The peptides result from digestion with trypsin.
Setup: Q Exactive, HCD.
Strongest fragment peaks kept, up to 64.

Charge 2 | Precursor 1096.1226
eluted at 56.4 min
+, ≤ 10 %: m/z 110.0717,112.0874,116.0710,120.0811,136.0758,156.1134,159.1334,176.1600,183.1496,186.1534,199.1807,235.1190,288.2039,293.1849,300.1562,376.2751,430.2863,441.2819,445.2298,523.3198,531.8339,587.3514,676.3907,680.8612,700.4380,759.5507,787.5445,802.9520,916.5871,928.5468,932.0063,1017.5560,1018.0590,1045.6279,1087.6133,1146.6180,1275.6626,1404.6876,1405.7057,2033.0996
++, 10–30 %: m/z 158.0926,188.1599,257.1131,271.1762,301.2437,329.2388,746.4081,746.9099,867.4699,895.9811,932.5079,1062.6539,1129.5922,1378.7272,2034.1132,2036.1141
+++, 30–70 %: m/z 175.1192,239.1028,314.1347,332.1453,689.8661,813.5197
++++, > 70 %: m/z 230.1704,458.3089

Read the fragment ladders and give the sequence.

Since the precursor at m/z 1096.1226 has charge 2+, its neutral mass is 2190.231 Da.

Starting from water plus a proton (19.018), the y series reads from the C-terminus:
y1 175.1192: +156.1014 = R
y2 288.2039: +113.0847 = L/I
y4 458.3089: +170.1050 = possibly A + V, or G + L/I
y5 587.3514: +129.0425 = E
y6 700.4380: +113.0866 = L/I
y7 813.5197: +113.0817 = L/I
y8 928.5468: +115.0271 = D
y? 1146.6180: +218.0712 = possibly A + M(+15.99), or M + S
y? 1275.6626: +129.0446 = E
Going from the last y ion to the whole peptide (MH+): 915.58 = a stretch that the mass alone does not identify

Start at 1.007 (a proton) and follow the b series from the N-terminus:
b1 329.2388: +328.2315 = V with the terminal +229.16
b2 430.2863: +101.0475 = T
b3 787.5445: +357.2582 = K(+229.16)
b4 916.5871: +129.0426 = E
b5 1045.6279: +129.0408 = E
b7 1378.7272: +333.0993 = possibly M(+15.99) + W

Reading, N- to C-terminus: [TMT6plex]-VTK[TMT6plex]EE(218.0712 Da)DLLE(170.1050 Da)LR (unresolved stretches are given as masses). L stands for leucine or isoleucine, which have the same mass.

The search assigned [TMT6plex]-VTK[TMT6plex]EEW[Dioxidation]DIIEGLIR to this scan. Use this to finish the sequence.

218.0712 = W[Dioxidation] (calculated 218.069)
170.1050 = GL (calculated 170.106)
Its calculated mass is 2190.230 Da, and the precursor gives 2190.231.

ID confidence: 90%
Annotated peaks:
- immonium R-17, 112.09
- y1-17, 158.09
- y1, 175.12
- cleaved tag, 230.17
- y2-17, 271.18
- y2, 288.20
- IEG internal, 300.16
- a1, 301.24
- b1, 329.24
- b2, 430.29
- y4-17, 441.28
- y4, 458.31
- y5, 587.35
- b7-18^2+, 680.86
- b7^2+, 689.87
- y6, 700.44
- b8^2+, 746.41
- b8^2+ isotope, 746.91
- a3, 759.55
- b3, 787.54
- b9^2+, 802.95
- y7, 813.52
- b10^2+, 867.47
- b11^2+, 895.98
- b4, 916.59
- y8, 928.55
- y13^2+, 932.01
- y13^2+ isotope, 932.51
- b5, 1045.63
- precursor-17^2+, 1087.61
- y9-17, 1129.59
- y9, 1146.62
- y10, 1275.66
- b7, 1378.73